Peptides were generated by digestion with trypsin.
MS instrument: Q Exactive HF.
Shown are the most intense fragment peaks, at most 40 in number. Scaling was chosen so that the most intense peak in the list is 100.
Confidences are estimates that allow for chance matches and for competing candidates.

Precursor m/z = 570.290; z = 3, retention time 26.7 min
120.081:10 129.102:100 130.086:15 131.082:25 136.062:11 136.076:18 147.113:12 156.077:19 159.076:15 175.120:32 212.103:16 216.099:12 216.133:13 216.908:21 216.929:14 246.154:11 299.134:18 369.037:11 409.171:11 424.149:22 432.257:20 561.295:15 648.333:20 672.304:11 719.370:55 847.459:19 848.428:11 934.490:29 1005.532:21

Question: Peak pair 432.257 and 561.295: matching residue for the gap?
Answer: Gap: 129.038 | Match: glutamate (E) | Residue mass: 129.043

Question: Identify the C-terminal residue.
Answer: Arginine [R].

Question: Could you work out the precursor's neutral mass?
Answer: 1707.848 Da, which is the difference m/z − 1.00728 multiplied by 3.

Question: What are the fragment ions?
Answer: 175.120 (y1); 432.257 (y4); 561.295 (y5); 648.333 (y6); 719.370 (y7); 847.459 (y8); 934.490 (y9); 1005.532 (y10); 159.076 (b2); 131.082 (a2); 216.099 (int. SQ); 216.133 (int. SK)

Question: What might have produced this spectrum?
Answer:
1. ASQTASSAASKASEGLSR | 90%

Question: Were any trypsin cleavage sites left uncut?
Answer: 1: after K11.

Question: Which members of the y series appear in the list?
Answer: y1, y4, y5, y6, y7, y8, y9 and y10.

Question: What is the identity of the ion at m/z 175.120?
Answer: m/z 175.120 is due to y1, that is, the last residue (R), charge 1+.

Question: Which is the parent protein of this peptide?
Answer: ATP synthase subunit g, mitochondrial (Aud_007940, A0A8E0V2H0, Aspergillus udagawae), residues 35 to 52; the same sequence is also encoded elsewhere (other genes: 2).